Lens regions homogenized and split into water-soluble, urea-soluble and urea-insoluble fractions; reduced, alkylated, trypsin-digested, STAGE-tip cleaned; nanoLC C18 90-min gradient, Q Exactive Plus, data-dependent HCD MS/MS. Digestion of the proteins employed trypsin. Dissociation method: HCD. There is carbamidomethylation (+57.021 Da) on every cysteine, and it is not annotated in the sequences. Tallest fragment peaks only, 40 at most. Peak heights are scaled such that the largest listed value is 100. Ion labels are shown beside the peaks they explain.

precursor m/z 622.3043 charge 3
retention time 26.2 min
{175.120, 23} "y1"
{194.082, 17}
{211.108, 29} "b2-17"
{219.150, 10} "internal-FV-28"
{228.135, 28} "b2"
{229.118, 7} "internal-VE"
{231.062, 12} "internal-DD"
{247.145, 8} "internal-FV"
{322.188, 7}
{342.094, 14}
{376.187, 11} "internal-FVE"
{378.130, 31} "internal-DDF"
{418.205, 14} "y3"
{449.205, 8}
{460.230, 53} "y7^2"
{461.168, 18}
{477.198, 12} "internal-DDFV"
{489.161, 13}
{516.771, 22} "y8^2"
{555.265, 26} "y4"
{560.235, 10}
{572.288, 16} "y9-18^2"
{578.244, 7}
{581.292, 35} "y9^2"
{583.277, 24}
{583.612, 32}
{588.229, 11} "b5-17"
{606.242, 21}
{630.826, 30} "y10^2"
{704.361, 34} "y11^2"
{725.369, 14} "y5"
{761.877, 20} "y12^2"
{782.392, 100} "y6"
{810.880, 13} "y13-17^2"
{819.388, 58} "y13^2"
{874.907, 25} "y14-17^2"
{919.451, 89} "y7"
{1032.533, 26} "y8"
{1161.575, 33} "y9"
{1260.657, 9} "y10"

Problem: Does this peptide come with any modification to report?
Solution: Yes, as follows: acetylation on K11.

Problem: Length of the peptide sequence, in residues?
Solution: 15 amino acid residues.

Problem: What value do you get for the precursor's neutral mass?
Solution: Evaluating 3 × (m/z − 1.00728) gives 1863.891 Da.

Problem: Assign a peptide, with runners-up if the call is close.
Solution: VQDDFVEIHGK[+42.0106]HNER
Estimated confidence: probable, 90%

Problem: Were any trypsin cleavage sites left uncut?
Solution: It has none.

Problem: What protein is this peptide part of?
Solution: Alpha-crystallin A chain (CRYAA, P02489), residues 89 to 103.

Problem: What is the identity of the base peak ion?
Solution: mz=782.392; ion=y6; description=the last 6 residues (GKHNER), charge 1+